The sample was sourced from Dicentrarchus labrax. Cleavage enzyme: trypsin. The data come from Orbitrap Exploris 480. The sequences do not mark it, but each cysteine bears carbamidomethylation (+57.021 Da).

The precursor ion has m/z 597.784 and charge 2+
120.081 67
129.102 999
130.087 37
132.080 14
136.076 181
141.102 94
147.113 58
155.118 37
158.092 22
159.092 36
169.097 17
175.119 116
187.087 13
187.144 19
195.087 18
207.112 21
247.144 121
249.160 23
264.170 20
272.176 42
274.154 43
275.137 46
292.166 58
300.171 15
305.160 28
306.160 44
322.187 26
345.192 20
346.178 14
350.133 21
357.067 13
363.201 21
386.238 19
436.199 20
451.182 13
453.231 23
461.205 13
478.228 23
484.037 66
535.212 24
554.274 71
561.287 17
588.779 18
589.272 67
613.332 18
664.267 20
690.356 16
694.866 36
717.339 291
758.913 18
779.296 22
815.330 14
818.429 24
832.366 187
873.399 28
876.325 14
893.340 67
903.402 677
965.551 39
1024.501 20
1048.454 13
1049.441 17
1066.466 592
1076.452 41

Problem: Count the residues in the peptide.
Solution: Residues: 9.

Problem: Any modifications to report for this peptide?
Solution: None to report.

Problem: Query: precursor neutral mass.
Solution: 1193.553 Da, found by subtracting 1.00728 from the m/z and multiplying the difference by 2.

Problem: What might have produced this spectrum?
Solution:
  KYADYTMFR	very high, 99%

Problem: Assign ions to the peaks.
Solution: immonium F = 120.08, immonium Y = 136.08, y1-NH3 = 158.09, y1 = 175.12, a2 = 264.17, b2-H2O = 274.15, b2-NH3 = 275.14, b2 = 292.17, y2-NH3 = 305.16, y2 = 322.19, b3-H2O = 345.19, b3-NH3 = 346.18, internal YAD = 350.13, b3 = 363.20, y3-NH3 = 436.20, internal ADYT = 451.18, y3 = 453.23, b4-NH3 = 461.21, b4 = 478.23, y4 = 554.27, precursor-H2O++ = 588.78, precursor-NH3++ = 589.27, y5 = 717.34, y6 = 832.37, y7 = 903.40, y8-H2O = 1048.45, y8-NH3 = 1049.44, y8 = 1066.47